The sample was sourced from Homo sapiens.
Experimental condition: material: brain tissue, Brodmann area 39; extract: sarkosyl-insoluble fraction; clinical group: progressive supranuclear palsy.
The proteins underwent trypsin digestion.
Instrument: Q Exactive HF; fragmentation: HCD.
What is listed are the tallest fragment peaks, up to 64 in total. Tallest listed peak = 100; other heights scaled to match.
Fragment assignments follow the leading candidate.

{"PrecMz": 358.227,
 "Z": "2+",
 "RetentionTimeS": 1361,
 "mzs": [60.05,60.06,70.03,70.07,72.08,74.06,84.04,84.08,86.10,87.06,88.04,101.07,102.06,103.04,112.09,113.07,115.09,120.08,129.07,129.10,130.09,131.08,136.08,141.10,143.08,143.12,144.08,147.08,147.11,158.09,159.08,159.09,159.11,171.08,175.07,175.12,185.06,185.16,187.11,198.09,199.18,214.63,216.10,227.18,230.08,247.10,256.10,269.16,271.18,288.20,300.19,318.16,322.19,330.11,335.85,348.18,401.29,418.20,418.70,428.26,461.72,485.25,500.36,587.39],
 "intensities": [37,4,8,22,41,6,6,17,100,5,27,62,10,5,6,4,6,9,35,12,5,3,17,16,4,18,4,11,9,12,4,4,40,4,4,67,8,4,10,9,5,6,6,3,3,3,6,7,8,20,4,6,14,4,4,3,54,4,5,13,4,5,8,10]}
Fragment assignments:
175.12,y1
288.20,y2
401.29,y3
500.36,y4
587.39,y5
129.07,b2
216.10,b3
158.09,y1-NH3
271.18,y2-NH3
198.09,b3-H2O
101.07,a2
131.08,internal-AS-CO
159.08,internal-AS
159.11,internal-SV-CO
187.11,internal-SV
199.18,internal-II-CO
227.18,internal-II
300.19,internal-SVI
60.05,imm S
72.08,imm V
86.10,imm L/I
112.09,imm R-NH3
Top candidate: GASVIIR (40%); or GASVILR (40%); or GASVLLR (10%)
Leucine and isoleucine cannot be told apart here.